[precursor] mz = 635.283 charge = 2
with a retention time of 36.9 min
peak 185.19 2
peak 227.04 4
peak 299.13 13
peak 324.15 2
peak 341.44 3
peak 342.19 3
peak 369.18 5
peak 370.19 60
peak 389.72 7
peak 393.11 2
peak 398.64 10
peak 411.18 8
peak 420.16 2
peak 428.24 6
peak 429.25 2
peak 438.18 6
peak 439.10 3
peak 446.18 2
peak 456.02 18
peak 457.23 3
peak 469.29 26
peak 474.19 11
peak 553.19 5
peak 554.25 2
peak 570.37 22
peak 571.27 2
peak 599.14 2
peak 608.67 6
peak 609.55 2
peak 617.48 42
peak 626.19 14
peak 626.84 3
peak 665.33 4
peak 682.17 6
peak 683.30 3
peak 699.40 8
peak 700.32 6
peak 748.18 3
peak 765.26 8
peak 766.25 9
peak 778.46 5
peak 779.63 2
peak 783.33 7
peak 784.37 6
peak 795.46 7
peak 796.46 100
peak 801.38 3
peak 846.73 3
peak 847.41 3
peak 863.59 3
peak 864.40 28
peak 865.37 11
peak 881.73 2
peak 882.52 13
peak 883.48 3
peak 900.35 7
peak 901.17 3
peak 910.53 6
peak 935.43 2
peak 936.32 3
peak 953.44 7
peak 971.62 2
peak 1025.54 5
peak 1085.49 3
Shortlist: {"EDDNPETVANR[Label:13C(6)15N(4)]": "firm, 99%"}
Molecular formula: C43[13C]6H78N12[15N]4O23
Share of listed intensity explained: 64%
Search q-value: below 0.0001
Protein: Adenylate kinase (adk, P65201)
Residues: 161-171
Species: Staphylococcus aureus
Precursor neutral mass: 1268.551 Da
Residues whose order the peaks leave open: E1-D2
Peaks accounted for: 185.19 (y(1) +R[Label:13C(6)15N(4)]) | 299.13 (y(2) +N) | 370.19 (y(3) +A) | 469.29 (y(4) +V) | 570.37 (y(5) +T) | 699.40 (y(6) +E) | 796.46 (y(7) +P) | 398.64 (y(7)++) | 910.53 (y(8) +N) | 456.02 (y(8)++) | 1025.54 (y(9) +D) | 474.19 (b(4)) | 700.32 (b(6) +PE) | 801.38 (b(7) +T) | 900.35 (b(8) +V) | 1085.49 (b(10) +AN) | 778.46 (y(7)-H2O) | 227.04 (b(2)-H2O) | 342.19 (b(3)-H2O) | 553.19 (b(5)-H2O) | 682.17 (b(6)-H2O) | 783.33 (b(7)-H2O) | 882.52 (b(8)-H2O) | 953.44 (b(9)-H2O) | 446.18 (a(4)) | 626.19 (p-H2O++) | 779.63 (y(7)-H2O iso1) | 901.17 (b(8) iso1)

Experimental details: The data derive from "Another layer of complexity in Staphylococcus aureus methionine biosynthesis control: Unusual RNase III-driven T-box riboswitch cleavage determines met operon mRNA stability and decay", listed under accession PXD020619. The sample material stems from Staphylococcus aureus subsp. aureus str. Newman. The proteins had been digested by trypsin. Spectra were acquired by CID fragmentation. The fragment scans are low resolution (about ±0.5 m/z).